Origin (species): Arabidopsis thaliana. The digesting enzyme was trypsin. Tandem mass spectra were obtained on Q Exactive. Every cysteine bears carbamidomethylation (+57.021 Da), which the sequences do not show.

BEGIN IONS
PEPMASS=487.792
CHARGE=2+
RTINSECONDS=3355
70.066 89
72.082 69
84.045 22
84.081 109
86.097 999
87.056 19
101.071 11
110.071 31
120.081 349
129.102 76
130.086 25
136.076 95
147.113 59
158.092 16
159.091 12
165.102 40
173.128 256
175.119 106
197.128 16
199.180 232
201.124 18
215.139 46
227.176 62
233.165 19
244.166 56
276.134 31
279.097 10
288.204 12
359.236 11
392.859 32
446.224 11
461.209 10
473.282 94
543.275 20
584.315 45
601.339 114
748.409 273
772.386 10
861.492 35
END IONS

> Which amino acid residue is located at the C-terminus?
Arginine (R)

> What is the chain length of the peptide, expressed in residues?
Residue count: 8.

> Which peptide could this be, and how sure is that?
LLFQNAIR - very high

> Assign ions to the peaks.
84.045: Q-NH3 immonium; 86.097: L/I immonium; 87.056: N immonium; 101.071: Q immonium; 120.081: F immonium; 158.092: y1-NH3; 175.119: y1; 199.180: a2; 227.176: b2; 276.134: int FQ; 288.204: y2; 359.236: y3; 473.282: y4; 584.315: y5-NH3; 601.339: y5; 748.409: y6; 861.492: y7

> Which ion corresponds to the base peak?
The ion at m/z 86.097 is L/I immonium, corresponding to the immonium ion of leucine or isoleucine.

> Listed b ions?
b2.

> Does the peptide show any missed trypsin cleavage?
None were missed.

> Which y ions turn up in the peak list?
y1, y2, y3, y4, y5, y6 and y7.